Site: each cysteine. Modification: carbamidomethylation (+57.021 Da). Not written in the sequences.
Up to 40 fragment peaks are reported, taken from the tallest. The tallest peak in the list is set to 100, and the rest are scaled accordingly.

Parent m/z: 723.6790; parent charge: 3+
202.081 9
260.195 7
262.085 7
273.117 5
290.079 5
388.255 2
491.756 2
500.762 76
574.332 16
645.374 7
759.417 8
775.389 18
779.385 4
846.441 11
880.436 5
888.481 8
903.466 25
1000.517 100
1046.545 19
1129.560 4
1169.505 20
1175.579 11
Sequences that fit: {"LKDGTYTTCEPGSNAWQLK": "high"}
Monoisotopic mass: 2168.0208 Da | Precursor error: -2.6 ppm | Backbone bonds with an ion: 11 of 18 | Protein: LPS-assembly protein LptD (lptD, A5VXJ8) | Taxon: Pseudomonas putida | Measured neutral mass: 2168.015 Da
What each peak is: 260.195 = y(2) | 388.255 = y(3) | 574.332 = y(4) | 645.374 = y(5) | 759.417 = y(6) | 846.441 = y(7) | 903.466 = y(8) | 1000.517 = y(9) | 500.762 = y(9)²⁺ | 1129.560 = y(10) | 779.385 = b(7) | 880.436 = b(8) | 1169.505 = b(10) | 491.756 = y(9)-H2O²⁺ | 202.081 = SN internal | 262.085 = TC internal | 273.117 = SNA internal | 290.079 = CE internal

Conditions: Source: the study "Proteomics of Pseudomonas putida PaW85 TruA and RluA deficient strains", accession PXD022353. Material from Pseudomonas putida KT2440 was analysed. Sample conditions: strain: PaW85 (KT2440 isogenic); material: whole cells; genotype: truA deletion; medium: M9 glucose + casamino acids; time: mid-log phase. Proteins were subjected to digestion with trypsin. Acquisition was done on LTQ Orbitrap XL.